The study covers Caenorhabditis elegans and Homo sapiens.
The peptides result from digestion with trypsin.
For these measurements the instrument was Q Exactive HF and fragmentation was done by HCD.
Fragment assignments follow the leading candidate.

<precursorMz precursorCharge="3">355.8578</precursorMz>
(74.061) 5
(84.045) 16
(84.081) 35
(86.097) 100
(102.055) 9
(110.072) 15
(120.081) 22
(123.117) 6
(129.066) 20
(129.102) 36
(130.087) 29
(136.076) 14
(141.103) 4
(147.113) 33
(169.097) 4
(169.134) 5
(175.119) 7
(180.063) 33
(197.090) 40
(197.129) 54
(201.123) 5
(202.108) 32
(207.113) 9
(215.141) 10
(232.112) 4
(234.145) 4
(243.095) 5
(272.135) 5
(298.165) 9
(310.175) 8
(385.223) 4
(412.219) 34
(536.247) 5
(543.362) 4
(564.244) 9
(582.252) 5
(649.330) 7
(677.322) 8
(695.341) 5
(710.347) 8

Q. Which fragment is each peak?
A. {"y1++": 74.061, "imm. E-H2O": 84.045, "imm. K-NH3": 84.081, "imm. L/I": 86.097, "a1": 102.055, "y1-H2O": 129.102, "y1-NH3": 130.087, "imm. Y": 136.076, "y1": 147.113, "a2": 215.141, "y4++": 298.165, "internal LDR": 385.223, "y6++": 412.219, "internal DRYE": 564.244, "y5": 710.347}

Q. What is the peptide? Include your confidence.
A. EILDRYEK
Confidence: 0.95
Close rivals: none close

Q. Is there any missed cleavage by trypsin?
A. After R5; 1 in total.